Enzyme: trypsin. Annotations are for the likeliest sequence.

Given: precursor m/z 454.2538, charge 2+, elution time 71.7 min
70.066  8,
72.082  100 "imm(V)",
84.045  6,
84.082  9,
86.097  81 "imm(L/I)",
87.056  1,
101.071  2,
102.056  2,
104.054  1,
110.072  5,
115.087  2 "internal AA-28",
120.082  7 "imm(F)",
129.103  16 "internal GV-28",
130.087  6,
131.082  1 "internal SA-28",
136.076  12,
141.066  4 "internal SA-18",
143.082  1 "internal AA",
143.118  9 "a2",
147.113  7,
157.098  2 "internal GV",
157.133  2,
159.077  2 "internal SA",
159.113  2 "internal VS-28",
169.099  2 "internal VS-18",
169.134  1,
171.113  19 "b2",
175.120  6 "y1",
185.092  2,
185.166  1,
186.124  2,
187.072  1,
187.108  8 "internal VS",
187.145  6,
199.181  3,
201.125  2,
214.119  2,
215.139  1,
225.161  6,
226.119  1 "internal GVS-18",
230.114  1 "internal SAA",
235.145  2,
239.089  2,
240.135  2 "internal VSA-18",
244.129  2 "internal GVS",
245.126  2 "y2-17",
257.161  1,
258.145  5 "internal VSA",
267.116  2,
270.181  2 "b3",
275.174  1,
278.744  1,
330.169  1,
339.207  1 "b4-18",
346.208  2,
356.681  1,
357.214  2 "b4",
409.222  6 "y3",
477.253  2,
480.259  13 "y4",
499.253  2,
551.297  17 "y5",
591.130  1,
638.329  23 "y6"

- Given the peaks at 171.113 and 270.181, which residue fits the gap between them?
  The step is 99.068; valine (V) has residue mass 99.068 and matches it.

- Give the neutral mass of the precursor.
  Neutral mass: 906.493 Da; formula: (m/z − 1.00728) × 2.

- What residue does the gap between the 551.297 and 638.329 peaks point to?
  For a gap of 87.032, the match is serine (S), with residue mass 87.032.

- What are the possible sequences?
  LGVSAAFSR, secure, 99%

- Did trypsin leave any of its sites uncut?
  No missed sites.

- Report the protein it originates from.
  Valine--tRNA ligase (valS, P56000, Helicobacter pylori), residues 140 to 148.